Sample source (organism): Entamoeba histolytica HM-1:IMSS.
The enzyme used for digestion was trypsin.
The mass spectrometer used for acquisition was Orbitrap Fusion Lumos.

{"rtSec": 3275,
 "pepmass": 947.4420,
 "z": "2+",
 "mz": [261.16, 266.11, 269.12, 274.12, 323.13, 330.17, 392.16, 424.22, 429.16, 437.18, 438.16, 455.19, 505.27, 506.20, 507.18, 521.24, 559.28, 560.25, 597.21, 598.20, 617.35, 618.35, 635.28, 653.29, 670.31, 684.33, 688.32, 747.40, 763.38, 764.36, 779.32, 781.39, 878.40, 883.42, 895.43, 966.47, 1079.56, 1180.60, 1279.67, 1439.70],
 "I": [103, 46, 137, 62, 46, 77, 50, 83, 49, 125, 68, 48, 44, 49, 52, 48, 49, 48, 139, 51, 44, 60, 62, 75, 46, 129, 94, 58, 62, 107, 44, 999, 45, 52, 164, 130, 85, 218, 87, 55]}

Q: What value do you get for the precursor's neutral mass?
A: Computed: 1892.869 Da. Method: (m/z − 1.00728) × 2.

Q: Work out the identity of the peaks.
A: y2 at 261.16, b3-H2O at 266.11, internal-PGN at 269.12, b4-H2O at 323.13, y3 at 424.22, internal-PGNC(cam) at 429.16, b5-H2O at 437.18, b5-NH3 at 438.16, b5 at 455.19, internal-PPYY at 521.24, b6-H2O at 597.21, b6-NH3 at 598.20, internal-PPYYN at 635.28, y5 at 684.33, y6-NH3 at 764.36, y6 at 781.39, y7-NH3 at 878.40, y7 at 895.43, y8 at 966.47, y9 at 1079.56, y10 at 1180.60, y11 at 1279.67, y12 at 1439.70

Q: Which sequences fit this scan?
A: EGPGNC(cam)VTLANPPYYNK
Assignment confidence: confident

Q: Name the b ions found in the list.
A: b5.

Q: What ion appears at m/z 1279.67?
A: The signal at m/z 1279.67 corresponds to y11, namely the last 11 residues (VTLANPPYYNK), charge 1+.

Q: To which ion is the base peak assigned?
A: The peak at m/z 781.39 comes from y6, that is, the last 6 residues (PPYYNK), charge 1+.

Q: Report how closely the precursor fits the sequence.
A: Calculation gives m/z 947.4436, hence an error of -1.7 ppm.